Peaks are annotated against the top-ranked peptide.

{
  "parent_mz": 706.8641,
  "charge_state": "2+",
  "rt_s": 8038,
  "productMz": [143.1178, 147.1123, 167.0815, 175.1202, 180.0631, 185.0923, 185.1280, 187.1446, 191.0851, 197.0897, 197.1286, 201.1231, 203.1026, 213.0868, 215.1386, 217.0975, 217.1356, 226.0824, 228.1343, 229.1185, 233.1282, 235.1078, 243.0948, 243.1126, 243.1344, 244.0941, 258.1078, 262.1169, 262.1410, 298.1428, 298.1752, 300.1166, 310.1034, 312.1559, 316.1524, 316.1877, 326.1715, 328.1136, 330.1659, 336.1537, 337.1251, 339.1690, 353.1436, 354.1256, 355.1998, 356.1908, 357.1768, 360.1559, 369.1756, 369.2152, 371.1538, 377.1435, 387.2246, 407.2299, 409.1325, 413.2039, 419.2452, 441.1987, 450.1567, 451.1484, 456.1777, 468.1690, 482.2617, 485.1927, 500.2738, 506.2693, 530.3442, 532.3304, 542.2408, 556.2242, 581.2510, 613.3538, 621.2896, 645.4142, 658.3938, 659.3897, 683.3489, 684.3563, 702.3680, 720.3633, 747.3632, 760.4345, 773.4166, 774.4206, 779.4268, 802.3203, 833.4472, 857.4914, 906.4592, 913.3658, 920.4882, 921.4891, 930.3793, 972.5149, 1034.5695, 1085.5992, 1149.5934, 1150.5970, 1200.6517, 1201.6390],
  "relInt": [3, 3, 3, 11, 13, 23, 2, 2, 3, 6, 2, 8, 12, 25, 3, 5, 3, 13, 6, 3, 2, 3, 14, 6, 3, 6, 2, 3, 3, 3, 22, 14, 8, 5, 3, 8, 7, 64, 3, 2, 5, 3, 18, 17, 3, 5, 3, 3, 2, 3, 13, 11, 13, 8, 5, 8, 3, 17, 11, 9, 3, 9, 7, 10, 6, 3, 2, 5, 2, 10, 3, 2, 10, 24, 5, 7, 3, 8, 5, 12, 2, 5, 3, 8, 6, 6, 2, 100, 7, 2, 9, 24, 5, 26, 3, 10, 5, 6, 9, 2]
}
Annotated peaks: 175.12: y(1) +R, 419.25: y(3) +ML, 532.33: y(4) +L, 645.41: y(5) +L, 760.43: y(6) +D, 857.49: y(7) +P, 972.51: y(8) +D, 1085.60: y(9) +L, 1200.65: y(10) +D, 213.09: b(2) +DP, 328.11: b(3) +D, 441.20: b(4) +L, 556.22: b(5) +D, 310.10: b(3)-H2O, 185.09: a(2), 300.12: a(3), 413.20: a(4), 201.12: internal DL-CO, 229.12: internal DL, 326.17: internal PDL
Sequences that fit:
1. DPDLDPDLLMLR [probable, 90%]
PTMs: none
Monoisotopic mass: 1411.7017 Da
Precursor error: +8.4 ppm
Matched intensity: 44%
Backbone bonds with an ion: 9 of 11
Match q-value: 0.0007
Measured neutral mass: 1411.714 Da
Order not shown by the fragments: D1-P2, M10-L11

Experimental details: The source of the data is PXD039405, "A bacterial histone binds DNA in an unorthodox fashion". Experimental condition: organism: Bdellovibrio bacteriovorus; material: cells; extract: whole cell extract; method: Q Exactive, HCD, 120 min gradient. Digest: trypsin. How were the ions fragmented? By HCD.